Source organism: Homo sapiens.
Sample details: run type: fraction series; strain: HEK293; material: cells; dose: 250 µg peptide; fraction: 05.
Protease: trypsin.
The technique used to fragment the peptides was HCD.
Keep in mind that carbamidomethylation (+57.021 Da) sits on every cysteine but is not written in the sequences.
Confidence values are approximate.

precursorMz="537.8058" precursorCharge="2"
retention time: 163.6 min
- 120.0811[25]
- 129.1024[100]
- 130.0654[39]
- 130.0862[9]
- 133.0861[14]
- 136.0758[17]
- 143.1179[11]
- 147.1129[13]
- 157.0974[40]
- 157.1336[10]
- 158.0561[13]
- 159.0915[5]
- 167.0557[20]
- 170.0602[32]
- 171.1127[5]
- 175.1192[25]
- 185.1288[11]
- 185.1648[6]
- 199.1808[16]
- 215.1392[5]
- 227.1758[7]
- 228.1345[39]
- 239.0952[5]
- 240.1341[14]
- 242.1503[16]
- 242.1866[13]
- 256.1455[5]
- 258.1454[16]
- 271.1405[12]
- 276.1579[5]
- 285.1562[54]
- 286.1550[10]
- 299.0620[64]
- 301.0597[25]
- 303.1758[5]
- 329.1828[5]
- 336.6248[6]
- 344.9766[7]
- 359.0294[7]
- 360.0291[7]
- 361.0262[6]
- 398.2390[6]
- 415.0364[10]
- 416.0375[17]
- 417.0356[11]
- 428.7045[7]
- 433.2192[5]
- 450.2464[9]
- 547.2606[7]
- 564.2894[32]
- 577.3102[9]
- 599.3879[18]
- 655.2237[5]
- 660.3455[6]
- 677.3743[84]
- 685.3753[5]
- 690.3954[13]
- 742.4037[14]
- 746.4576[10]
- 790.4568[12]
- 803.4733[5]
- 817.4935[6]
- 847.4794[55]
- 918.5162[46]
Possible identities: {"[+43.0058]-LAGIINFQR": "99%"}
PTMs: carbamylation on the N-terminus
Calculated monoisotopic mass: 1073.5982 Da
Explained intensity: 54%
Cleavages seen: 8 of 8
Protein match: 26S proteasome non-ATPase regulatory subunit 12 (PSMD12, O00232)
Residues the ladder does not order: none
What each peak is:
129.1024 → a1
677.3743 → y5
847.4794 → y7
285.1562 → b3
918.5162 → y8
157.0974 → b1
228.1345 → b2
564.2894 → y4
120.0811 → imm F
175.1192 → y1
199.1808 → internal II-CO
242.1503 → internal AGI
790.4568 → y6
143.1179 → internal GI-CO
286.1550 → y2-NH3
450.2464 → y3
547.2606 → y4-NH3
227.1758 → internal II
398.2390 → b4
660.3455 → y5-NH3
303.1758 → y2
433.2192 → y3-NH3
171.1127 → internal GI